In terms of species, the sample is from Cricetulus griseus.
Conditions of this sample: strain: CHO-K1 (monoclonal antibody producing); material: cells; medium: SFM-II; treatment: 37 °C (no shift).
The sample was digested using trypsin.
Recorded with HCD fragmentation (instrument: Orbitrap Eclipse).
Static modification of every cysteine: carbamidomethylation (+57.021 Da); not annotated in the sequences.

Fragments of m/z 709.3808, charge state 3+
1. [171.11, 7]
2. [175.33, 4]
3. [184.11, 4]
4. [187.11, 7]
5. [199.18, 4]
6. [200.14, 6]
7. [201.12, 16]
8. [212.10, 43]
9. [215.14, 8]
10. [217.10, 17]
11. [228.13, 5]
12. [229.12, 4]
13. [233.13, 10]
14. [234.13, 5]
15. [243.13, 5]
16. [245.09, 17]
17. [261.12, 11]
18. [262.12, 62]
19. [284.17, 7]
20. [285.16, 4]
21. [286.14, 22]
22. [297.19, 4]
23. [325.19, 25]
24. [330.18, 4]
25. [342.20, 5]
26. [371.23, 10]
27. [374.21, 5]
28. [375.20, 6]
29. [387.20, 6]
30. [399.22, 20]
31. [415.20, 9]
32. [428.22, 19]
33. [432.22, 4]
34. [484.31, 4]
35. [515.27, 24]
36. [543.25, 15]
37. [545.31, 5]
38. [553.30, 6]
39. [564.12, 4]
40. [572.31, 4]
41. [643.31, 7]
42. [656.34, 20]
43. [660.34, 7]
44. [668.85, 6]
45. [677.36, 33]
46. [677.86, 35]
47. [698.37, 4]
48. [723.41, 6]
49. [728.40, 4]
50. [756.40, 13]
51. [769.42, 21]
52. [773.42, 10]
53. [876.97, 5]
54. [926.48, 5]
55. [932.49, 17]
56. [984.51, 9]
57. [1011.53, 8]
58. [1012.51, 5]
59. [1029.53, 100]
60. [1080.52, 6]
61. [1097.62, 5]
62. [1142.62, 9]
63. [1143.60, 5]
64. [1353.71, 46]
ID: FNLGLDIPNLPYLIDGSHK
Assignment confidence: 0.99
Molecular formula: C99H152N24O28
Calculated mass: 2125.1208 Da
Matched intensity: 82%
Bonds covered: 14 of 18
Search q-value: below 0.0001
Measured neutral mass: 2125.121 Da
Order not fixed by the main ion series: F1-N2, P8-N9, G16-S17, H18-K19
Fragment matches: 171.11 is LG internal, 184.11 is PN-CO internal, 200.14 is NL-CO internal, 212.10 is PN internal, 228.13 is NL internal, 233.13 is PY-CO internal, 234.13 is a2, 245.09 is b2-NH3, 261.12 is PY internal, 262.12 is b2, 284.17 is y2, 285.16 is NLG internal, 286.14 is GLD internal, 325.19 is IPN internal, 342.20 is LDI internal, 374.21 is LPY internal, 375.20 is b3, 399.22 is LGLD internal, 415.20 is b4-NH3, 428.22 is y4, 432.22 is b4, 515.27 is y9^2, 543.25 is y5, 545.31 is b5, 643.31 is b6-NH3, 656.34 is y6, 660.34 is b6, 668.85 is y12-NH3^2, 677.36 is y12^2, 677.86 is y12^2 isotope, 756.40 is b7-NH3, 769.42 is y7, 773.42 is b7, 932.49 is y8, 984.51 is b9, 1011.53 is y9-H2O, 1012.51 is y9-NH3, 1029.53 is y9, 1142.62 is y10, 1353.71 is y12